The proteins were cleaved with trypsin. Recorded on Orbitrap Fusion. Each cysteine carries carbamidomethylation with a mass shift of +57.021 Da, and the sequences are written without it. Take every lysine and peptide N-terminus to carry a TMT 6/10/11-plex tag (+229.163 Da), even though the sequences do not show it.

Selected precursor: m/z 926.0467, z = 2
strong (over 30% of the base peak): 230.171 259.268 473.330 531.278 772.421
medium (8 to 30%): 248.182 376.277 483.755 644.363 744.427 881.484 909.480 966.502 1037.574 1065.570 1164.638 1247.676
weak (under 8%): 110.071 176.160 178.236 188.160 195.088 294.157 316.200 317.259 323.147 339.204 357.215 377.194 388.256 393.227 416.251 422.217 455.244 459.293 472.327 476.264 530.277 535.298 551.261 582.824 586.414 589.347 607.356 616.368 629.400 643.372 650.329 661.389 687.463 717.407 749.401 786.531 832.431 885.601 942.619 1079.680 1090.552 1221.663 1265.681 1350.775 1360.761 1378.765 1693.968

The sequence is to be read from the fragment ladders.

Precursor: m/z 926.0467; charge: 2+; neutral mass: 1850.079 Da.

y series from the C-terminal end, starting value H2O + H+ (19.018):
y1 376.277: +357.259 = K(+229.16)
y2 473.330: +97.053 = P
y3 586.414: +113.084 = L/I
y4 687.463: +101.049 = T
y5 786.531: +99.068 = V
y6 885.601: +99.070 = V
y7 942.619: +57.018 = G
y8 1079.680: +137.061 = H
End of the y ladder to MH+: 771.41 = a stretch of undetermined residues

b ladder, starting at 1.007 for a proton, read from the N-terminus:
b1 416.251: +415.244 = W with the terminal +229.16
b2 531.278: +115.027 = D
b3 644.363: +113.085 = L/I
b4 772.421: +128.058 = Q
b5 909.480: +137.059 = H
b6 966.502: +57.022 = G
b7 1065.570: +99.068 = V
b8 1164.638: +99.068 = V
b9 1265.681: +101.043 = T
b10 1378.765: +113.084 = L/I
Remaining mass between the last b ion and MH+ - H2O: 454.31 = possibly K(+229.16) + P

Sequence matched: WDLQHGVVTIPK (theoretical mass 1850.082 Da). The masses do not tell L from I, so that choice is not read from the ladders.

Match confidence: very strong, 99%
Fragment matches: 376.277 y1 +K | 473.330 y2 +P | 586.414 y3 +I | 687.463 y4 +T | 786.531 y5 +V | 885.601 y6 +V | 942.619 y7 +G | 1079.680 y8 +H | 416.251 b1 +W | 531.278 b2 +D | 644.363 b3 +L | 772.421 b4 +Q | 909.480 b5 +H | 966.502 b6 +G | 483.755 b6^2 | 1065.570 b7 +V | 1164.638 b8 +V | 582.824 b8^2 | 1265.681 b9 +T | 1378.765 b10 +I | 1247.676 b9-H2O | 1360.761 b10-H2O | 388.256 a1 | 616.368 a3 | 744.427 a4 | 881.484 a5 | 1037.574 a7 | 1350.775 a10 | 195.088 HG internal | 294.157 HGV internal | 323.147 QHG internal | 357.215 GVVT internal | 393.227 HGVV internal | 422.217 QHGV internal | 110.071 H immonium | 230.171 cleaved tag